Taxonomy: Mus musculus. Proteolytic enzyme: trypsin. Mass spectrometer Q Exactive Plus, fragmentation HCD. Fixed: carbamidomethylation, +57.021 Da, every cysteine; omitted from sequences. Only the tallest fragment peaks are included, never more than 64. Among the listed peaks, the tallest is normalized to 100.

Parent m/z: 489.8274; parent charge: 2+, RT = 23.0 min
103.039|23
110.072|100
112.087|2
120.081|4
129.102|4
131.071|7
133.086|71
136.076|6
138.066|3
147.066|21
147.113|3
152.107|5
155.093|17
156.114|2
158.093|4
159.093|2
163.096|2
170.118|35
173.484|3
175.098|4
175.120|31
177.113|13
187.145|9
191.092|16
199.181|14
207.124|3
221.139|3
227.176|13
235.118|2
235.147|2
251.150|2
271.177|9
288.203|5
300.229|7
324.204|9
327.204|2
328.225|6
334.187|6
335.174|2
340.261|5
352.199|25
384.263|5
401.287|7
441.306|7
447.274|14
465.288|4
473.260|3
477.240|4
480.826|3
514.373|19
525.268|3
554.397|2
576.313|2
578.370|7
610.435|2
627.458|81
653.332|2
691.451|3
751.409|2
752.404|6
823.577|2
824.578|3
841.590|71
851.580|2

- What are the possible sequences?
  1. HK[hydroxyisobutyryl]LIILR | 0.90

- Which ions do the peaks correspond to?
  110.07 = H immonium, 112.09 = R-NH3 immonium, 158.09 = y1-NH3, 175.12 = y1, 199.18 = LI-CO internal, 227.18 = LI internal, 271.18 = y2-NH3, 288.20 = y2, 300.23 = K[hydroxyisobutyryl]L-CO internal, 324.20 = a2, 328.23 = K[hydroxyisobutyryl]L internal, 334.19 = b2-H2O, 335.17 = b2-NH3, 340.26 = LII internal, 352.20 = b2, 384.26 = y3-NH3, 401.29 = y3, 441.31 = K[hydroxyisobutyryl]LI internal, 447.27 = b3-H2O, 465.29 = b3, 480.83 = p-H2O++, 514.37 = y4, 554.40 = K[hydroxyisobutyryl]LII internal, 578.37 = b4, 610.44 = y5-NH3, 627.46 = y5, 691.45 = b5, 841.59 = y6

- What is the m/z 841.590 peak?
  m/z 841.590 is due to y6, that is, the last 6 residues (KLIILR), charge 1+.

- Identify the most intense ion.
  It is H immonium at m/z 110.072: the immonium ion of histidine.

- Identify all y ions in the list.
  y1, y2, y3, y4, y5 and y6.